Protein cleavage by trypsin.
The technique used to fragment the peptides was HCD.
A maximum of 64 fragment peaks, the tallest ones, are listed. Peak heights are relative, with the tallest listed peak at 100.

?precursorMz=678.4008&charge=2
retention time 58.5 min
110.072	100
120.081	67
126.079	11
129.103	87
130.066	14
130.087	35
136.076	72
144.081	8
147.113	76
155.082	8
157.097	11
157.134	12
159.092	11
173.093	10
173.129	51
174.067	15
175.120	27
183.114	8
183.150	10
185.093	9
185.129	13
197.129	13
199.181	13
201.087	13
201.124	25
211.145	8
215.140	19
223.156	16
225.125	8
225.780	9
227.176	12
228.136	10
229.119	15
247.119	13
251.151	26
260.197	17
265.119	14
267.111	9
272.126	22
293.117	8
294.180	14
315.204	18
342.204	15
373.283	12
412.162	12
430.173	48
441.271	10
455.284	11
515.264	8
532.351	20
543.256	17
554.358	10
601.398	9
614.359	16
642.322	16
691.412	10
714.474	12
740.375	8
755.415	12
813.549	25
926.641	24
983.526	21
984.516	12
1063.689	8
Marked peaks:
m/z 110.072: imm. H
m/z 129.103: y1-H2O
m/z 147.113: y1
m/z 136.076: imm. Y
m/z 430.173: b3
m/z 130.087: y1-NH3
m/z 251.151: int HL
m/z 813.549: y7
m/z 201.124: int LD-CO
m/z 926.641: y8
m/z 983.526: b8
m/z 532.351: y9^2
m/z 260.197: y2
m/z 543.256: b4
m/z 642.322: b5
m/z 223.156: int HL-CO
m/z 342.204: int LLD
m/z 229.119: int LD
m/z 265.119: a2
m/z 199.181: int LL-CO
m/z 227.176: int LL
m/z 755.415: b6
m/z 412.162: b3-H2O
m/z 714.474: y6
m/z 373.283: y3
m/z 441.271: int VLLD
m/z 267.111: int EH
m/z 601.398: y5
m/z 515.264: a4
m/z 1063.689: y9
m/z 293.117: b2
Suggested sequence: YEHLVLLDLLK (low, 50%); or YEHIVLLDLLK (low, 50%)
The I/L forms fit the peaks equally well.